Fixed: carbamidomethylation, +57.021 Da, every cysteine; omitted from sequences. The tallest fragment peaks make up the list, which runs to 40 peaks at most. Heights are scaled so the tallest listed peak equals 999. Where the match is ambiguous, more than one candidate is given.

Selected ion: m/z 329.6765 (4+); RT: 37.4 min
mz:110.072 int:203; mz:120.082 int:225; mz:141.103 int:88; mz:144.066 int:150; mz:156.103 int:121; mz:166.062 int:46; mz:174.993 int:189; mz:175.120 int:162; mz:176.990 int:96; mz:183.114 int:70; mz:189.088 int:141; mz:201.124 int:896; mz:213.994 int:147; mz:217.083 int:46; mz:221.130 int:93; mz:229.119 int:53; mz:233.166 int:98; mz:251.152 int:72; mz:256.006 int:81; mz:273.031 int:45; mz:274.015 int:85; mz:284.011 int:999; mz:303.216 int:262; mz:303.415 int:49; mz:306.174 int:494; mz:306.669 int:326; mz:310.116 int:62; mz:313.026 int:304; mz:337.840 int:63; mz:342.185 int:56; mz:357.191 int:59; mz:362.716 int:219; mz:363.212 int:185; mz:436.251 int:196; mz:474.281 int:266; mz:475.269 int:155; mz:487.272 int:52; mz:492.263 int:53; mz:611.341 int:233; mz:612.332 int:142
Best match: DIN[Deamidated]TFIHGNKR - 98%
Mods: deamidation on N3
Calculated monoisotopic mass: 1314.6680 Da
Precursor error: +6.7 ppm
Intensity explained: 48%
Bonds covered: 7 of 10
Protein's organism: Homo sapiens
Measured neutral mass: 1314.677 Da
Order taken from the database: D1-I2, N3-T4, G8-N9
What each peak is: [(175.120, "y1"), (303.216, "y2"), (474.281, "y4"), (611.341, "y5"), (306.174, "y5++"), (362.716, "y6++"), (436.251, "y7++"), (229.119, "b2"), (201.124, "a2"), (189.088, "int N[Deamidated]T-CO"), (217.083, "int N[Deamidated]T"), (251.152, "int IH"), (110.072, "imm(H)"), (120.082, "imm(F)")]

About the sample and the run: Material from Homo sapiens was analysed. enzyme=trypsin. Fragment ions were generated by HCD.